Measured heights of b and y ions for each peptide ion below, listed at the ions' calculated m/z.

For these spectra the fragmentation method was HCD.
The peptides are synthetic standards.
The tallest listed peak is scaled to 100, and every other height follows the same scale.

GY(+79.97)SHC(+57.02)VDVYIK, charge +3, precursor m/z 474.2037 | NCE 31
147.113 : 100 "y1+"
260.197 : 55 "y2+"
263.078 : 13 "b4++"
301.058 : 33 "b2+"
343.094 : 31 "b5++"
388.090 : 3 "b3+"
423.260 : 44 "y3+"
450.141 : 38 "b7++"
499.676 : 9 "b8++"
517.260 : 16 "y8++"
522.329 : 30 "y4+"
525.149 : 45 "b4+"
560.776 : 50 "y9++"
581.207 : 3 "b9++"
637.356 : 52 "y5+"
682.291 : 17 "y10++"
685.180 : 27 "b5+"
736.424 : 23 "y6+"
784.248 : 12 "b6+"
896.455 : 41 "y7+"
899.275 : 61 "b7+"
998.344 : 48 "b8+"
1161.407 : 11 "b9+"

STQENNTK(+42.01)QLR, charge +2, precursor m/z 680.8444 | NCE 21
175.119 : 35 "y1+"
189.087 : 10 "b2+"
288.203 : 28 "y2+"
317.146 : 12 "b3+"
416.262 : 38 "y3+"
446.188 : 27 "b4+"
522.775 : 2 "y8++"
560.231 : 12 "b5+"
586.367 : 31 "y4+"
586.805 : 100 "y9++"
637.328 : 13 "y10++"
674.274 : 10 "b6+"
687.415 : 32 "y5+"
775.322 : 6 "b7+"
801.458 : 31 "y6+"
915.501 : 51 "y7+"
945.427 : 7 "b8+"
1044.543 : 57 "y8+"
1073.486 : 7 "b9+"
1172.602 : 10 "y9+"
1186.570 : 12 "b10+"

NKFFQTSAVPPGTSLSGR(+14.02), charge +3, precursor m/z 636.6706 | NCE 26
394.717 : 5 "y8++"
443.243 : 100 "y9++"
462.732 : 2 "b8++"
492.777 : 1 "y10++"
512.267 : 1 "b9++"
533.304 : 1 "y5+"
665.341 : 1 "b5+"
691.373 : 2 "y7+"
788.426 : 12 "y8+"
853.420 : 1 "b7+"
885.479 : 25 "y9+"
924.457 : 11 "b8+"
1023.526 : 19 "b9+"

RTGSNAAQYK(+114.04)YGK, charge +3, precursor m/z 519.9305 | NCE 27
147.113 : 4 "y1+"
204.134 : 10 "y2+"
258.630 : 3 "b5++"
294.148 : 33 "b6++"
305.171 : 1 "y4++"
329.667 : 21 "b7++"
367.198 : 26 "y3+"
386.703 : 10 "y5++"
393.696 : 4 "b8++"
402.210 : 4 "b4+"
450.732 : 6 "y6++"
475.228 : 2 "b9++"
486.251 : 7 "y7++"
516.253 : 57 "b5+"
521.769 : 2 "y8++"
587.290 : 100 "b6+"
596.297 : 4 "b10++"
609.336 : 30 "y4+"
658.327 : 47 "b7+"
677.829 : 2 "b11++"
706.339 : 1 "b12++"
772.399 : 60 "y5+"
786.385 : 25 "b8+"
900.457 : 42 "y6+"
949.449 : 6 "b9+"
971.495 : 10 "y7+"

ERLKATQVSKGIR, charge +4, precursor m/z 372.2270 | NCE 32
173.116 : 1 "y3++"
175.119 : 29 "y1+"
237.163 : 4 "y4++"
263.164 : 2 "y7+++"
280.679 : 7 "y5++"
286.151 : 22 "b2+"
288.203 : 10 "y2+"
299.687 : 9 "b5++"
330.214 : 6 "y6++"
345.224 : 100 "y3+"
350.211 : 6 "b6++"
363.224 : 10 "y10+++"
381.228 : 9 "b10+++"
394.243 : 8 "y7++"
399.235 : 10 "b3+"
400.235 : 3 "b11+++"
414.240 : 8 "b7++"
444.767 : 20 "y8++"
463.775 : 4 "b8++"
473.319 : 30 "y4+"
480.285 : 16 "y9++"
507.291 : 3 "b9++"
527.330 : 14 "b4+"
544.333 : 3 "y10++"
560.352 : 40 "y5+"
598.367 : 3 "b5+"
659.420 : 17 "y6+"
699.415 : 1 "b6+"
787.478 : 4 "y7+"
827.473 : 2 "b7+"

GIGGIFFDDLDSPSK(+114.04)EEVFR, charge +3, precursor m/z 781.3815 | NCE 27
171.113 : 48 "b2+"
175.119 : 13 "y1+"
228.134 : 38 "b3+"
285.156 : 74 "b4+"
322.187 : 20 "y2+"
398.240 : 34 "b5+"
421.256 : 11 "y3+"
461.243 : 2 "y6++"
504.759 : 2 "y7++"
545.308 : 9 "b6+"
550.298 : 15 "y4+"
553.285 : 38 "y8++"
596.801 : 25 "y9++"
654.315 : 7 "y10++"
679.341 : 23 "y5+"
692.377 : 3 "b7+"
710.857 : 8 "y11++"
768.370 : 15 "y12++"
825.884 : 36 "y13++"
899.418 : 57 "y14++"
921.479 : 6 "y6+"
972.952 : 100 "y15++"
1008.511 : 9 "y7+"
1029.494 : 11 "y16++"
1058.005 : 8 "y17++"
1086.516 : 52 "y18++"
1105.564 : 59 "y8+"
1150.542 : 2 "b11+"
1192.596 : 41 "y9+"
1307.623 : 30 "y10+"
1420.707 : 8 "y11+"
1535.734 : 6 "y12+"
1650.761 : 7 "y13+"
1797.829 : 2 "y14+"

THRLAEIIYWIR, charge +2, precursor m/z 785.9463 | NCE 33
175.119 : 100 "y1+"
239.114 : 43 "b2+"
288.203 : 20 "y2+"
395.215 : 29 "b3+"
411.235 : 14 "b7++"
467.777 : 23 "b8++"
474.282 : 14 "y3+"
549.309 : 31 "b9++"
579.336 : 6 "b5+"
637.346 : 20 "y4+"
642.348 : 29 "b10++"
666.893 : 34 "y10++"
708.379 : 34 "b6+"
735.422 : 31 "y11++"
750.430 : 14 "y5+"
821.463 : 17 "b7+"
863.514 : 43 "y6+"
934.547 : 34 "b8+"
992.556 : 23 "y7+"
1063.594 : 46 "y8+"
1097.610 : 49 "b9+"
1176.678 : 83 "y9+"
1283.690 : 34 "b10+"
1396.774 : 23 "b11+"

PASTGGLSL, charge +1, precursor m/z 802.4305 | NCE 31
169.097 : 64 "b2+"
219.134 : 25 "y2+"
256.129 : 100 "b3+"
332.218 : 10 "y3+"
357.177 : 45 "b4+"
414.198 : 18 "b5+"
446.261 : 7 "y5+"
471.220 : 52 "b6+"
547.309 : 30 "y6+"
584.304 : 100 "b7+"
634.341 : 28 "y7+"
671.336 : 74 "b8+"
705.378 : 8 "y8+"